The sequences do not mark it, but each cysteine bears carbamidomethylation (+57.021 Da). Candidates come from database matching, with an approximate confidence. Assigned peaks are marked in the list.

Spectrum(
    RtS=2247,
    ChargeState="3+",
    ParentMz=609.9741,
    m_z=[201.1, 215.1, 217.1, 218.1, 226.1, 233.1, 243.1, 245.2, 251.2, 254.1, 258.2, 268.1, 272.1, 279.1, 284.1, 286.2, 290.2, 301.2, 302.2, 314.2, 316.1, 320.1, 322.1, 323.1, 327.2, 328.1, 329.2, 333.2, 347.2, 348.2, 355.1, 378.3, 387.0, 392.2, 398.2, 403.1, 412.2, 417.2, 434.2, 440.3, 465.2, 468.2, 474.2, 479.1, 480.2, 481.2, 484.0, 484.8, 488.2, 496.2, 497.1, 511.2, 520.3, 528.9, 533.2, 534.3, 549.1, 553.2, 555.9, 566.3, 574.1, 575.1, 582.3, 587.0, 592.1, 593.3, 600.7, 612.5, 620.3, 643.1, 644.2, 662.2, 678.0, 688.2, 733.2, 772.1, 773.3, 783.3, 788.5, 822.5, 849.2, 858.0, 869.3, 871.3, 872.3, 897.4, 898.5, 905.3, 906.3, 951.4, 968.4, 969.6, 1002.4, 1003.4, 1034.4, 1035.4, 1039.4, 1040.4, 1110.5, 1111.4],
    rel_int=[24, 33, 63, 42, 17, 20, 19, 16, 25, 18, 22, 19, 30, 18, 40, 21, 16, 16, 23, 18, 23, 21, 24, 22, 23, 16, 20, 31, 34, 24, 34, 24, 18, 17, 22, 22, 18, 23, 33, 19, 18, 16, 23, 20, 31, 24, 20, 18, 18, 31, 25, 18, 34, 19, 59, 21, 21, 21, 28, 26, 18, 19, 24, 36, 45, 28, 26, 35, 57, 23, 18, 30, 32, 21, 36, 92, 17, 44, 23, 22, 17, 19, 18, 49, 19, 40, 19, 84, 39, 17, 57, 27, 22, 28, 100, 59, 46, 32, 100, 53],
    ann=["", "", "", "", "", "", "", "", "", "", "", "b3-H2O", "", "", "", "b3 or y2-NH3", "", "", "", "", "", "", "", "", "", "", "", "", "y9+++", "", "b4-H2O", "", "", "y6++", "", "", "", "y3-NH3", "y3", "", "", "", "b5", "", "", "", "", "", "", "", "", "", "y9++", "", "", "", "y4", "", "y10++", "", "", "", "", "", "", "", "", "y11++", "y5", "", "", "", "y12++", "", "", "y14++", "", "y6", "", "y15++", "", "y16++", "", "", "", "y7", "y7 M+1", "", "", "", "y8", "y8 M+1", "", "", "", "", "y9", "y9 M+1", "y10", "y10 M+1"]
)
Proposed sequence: LATSTMIAAANYADMKR (confident)
Modifications: none
Calculated monoisotopic mass: 1826.9019 Da
Mass error: -0.8 ppm
Matched intensity: 33%
Backbone bonds with an ion: 13 of 16
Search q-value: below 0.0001
Species: Bacillus subtilis
Observed mass: 1826.900 Da

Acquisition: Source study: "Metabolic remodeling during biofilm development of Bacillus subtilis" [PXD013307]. The biological source of the sample is Bacillus subtilis subsp. subtilis NCIB 3610 = ATCC 6051 = DSM 10. Sample details: strain: NCIB 3610; material: pellicle biofilm cells; time: 28 h. Enzymatic digestion was performed using trypsin. How were the ions fragmented? By HCD. Low-resolution MS/MS; allow 0.5 m/z on fragment masses.